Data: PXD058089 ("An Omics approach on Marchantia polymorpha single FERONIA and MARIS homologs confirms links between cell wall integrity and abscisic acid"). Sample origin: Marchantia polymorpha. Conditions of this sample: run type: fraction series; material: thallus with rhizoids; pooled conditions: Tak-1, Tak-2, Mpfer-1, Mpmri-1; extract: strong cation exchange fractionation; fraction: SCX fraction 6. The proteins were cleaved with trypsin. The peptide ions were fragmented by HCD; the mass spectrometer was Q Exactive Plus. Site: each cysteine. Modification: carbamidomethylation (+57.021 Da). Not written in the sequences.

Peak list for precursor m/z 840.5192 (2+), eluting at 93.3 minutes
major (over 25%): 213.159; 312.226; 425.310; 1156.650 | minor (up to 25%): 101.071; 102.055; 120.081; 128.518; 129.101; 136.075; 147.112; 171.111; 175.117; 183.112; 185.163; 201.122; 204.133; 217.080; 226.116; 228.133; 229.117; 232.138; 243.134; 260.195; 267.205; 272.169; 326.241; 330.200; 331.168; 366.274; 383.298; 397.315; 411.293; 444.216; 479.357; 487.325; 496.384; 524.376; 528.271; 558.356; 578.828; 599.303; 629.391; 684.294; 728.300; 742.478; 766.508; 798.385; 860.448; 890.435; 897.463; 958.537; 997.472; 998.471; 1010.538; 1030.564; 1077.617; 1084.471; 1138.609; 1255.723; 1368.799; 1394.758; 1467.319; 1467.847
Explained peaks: 147.112 y1 +K, 260.195 y2 +L, 487.325 y4 +QV, 558.356 y5 +A, 629.391 y6 +A, 742.478 y7 +L, 1156.650 y11, 578.828 y11++, 1255.723 y12 +V, 1368.799 y13 +L, 213.159 b2 +VL, 312.226 b3 +V, 425.310 b4 +L, 524.376 b5 +V, 129.101 y1-H2O, 185.163 a2, 397.315 a4, 496.384 a5, 217.080 internal-SE, 228.133 internal-QV, 243.134 internal-EL, 326.241 internal-LVL, 599.303 internal-PTSELA, 101.071 imm. Q, 102.055 imm. E
Top hit: VLVLVPTSELAAQVLK
Est. probability: 0.99
PTMs: none
Chemical formula: C78H138N18O22
Calculated mass: 1679.0233 Da
Matched intensity: 74%
Backbone bonds with an ion: 10 of 15
Protein's organism: Marchantia polymorpha
Precursor neutral mass: 1679.024 Da
Stretches of unproven order: V1-L2, P6-E9, Q13-V14